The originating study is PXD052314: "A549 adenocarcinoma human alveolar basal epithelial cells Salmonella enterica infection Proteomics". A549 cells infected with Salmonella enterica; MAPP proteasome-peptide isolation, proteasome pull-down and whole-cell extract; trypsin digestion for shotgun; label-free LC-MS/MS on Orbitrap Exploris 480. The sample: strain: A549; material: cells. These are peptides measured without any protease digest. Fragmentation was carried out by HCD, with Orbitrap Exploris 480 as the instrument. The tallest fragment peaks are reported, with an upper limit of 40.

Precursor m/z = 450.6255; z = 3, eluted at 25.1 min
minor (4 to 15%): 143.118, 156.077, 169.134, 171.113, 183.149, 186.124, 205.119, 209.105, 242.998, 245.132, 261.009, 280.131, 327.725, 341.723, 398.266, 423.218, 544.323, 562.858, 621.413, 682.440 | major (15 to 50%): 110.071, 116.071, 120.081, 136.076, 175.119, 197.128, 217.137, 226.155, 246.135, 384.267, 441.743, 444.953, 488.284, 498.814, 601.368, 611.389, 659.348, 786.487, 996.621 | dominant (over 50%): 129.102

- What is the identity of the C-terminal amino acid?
  Leucine or isoleucine, written L/I.

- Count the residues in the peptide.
  The peptide has 12 residues.

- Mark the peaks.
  {"488.284": "y4", "601.368": "y5", "786.487": "y7", "996.621": "y9", "498.814": "y9^2", "562.858": "y10^2", "611.389": "y11^2", "226.155": "b2", "621.413": "b6", "444.953": "precursor-NH3^3"}

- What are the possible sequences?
  KPKPIGKLAREI, high, 99%

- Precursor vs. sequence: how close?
  -0.6 ppm, based on a calculated m/z of 450.6258.

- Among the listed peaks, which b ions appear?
  b2 and b6.